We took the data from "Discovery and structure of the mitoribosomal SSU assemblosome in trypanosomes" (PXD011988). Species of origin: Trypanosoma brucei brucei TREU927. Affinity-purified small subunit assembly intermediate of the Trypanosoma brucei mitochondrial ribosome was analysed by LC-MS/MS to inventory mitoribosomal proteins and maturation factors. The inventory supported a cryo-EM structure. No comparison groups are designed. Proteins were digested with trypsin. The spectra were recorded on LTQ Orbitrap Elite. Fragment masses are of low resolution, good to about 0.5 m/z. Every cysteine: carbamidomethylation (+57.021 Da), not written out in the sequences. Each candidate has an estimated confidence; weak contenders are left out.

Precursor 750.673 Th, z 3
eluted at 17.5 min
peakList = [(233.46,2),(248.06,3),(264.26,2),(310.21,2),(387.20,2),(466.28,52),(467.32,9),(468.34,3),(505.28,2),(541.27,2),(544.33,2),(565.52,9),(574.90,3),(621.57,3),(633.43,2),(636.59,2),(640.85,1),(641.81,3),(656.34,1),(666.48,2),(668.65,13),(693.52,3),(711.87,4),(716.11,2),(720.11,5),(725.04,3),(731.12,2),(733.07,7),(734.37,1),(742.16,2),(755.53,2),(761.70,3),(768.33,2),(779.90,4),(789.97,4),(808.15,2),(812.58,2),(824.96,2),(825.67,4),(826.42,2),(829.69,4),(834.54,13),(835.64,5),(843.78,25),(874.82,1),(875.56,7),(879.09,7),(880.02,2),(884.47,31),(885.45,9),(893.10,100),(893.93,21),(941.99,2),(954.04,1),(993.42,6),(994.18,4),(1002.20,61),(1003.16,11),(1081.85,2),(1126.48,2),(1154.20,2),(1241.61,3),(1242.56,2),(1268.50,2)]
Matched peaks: b17^2 = 893.10; y19^2 = 1002.20; y4 = 466.28; b16^2 = 843.78; y19^3 = 668.65; b16-H2O^2 = 834.54; y5 = 565.52; y4 13C = 467.32; b11^2 = 621.57; b2 = 248.06; b11 = 1241.61; y7 = 693.52; b11 13C = 1242.56
Call: SCPEETSEHAISNDGAVPPPR - 90%
Modifications: only the fixed ones
Chemical formula: C92H144N28O36S
Theoretical neutral mass: 2249.0019 Da
Bond coverage: 5 of 20
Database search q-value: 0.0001
Protein match: Uncharacterized protein (Tb10.406.0510, Q389T7)
Location: 128-148
Taxon: Trypanosoma brucei
Measured neutral mass: 2248.997 Da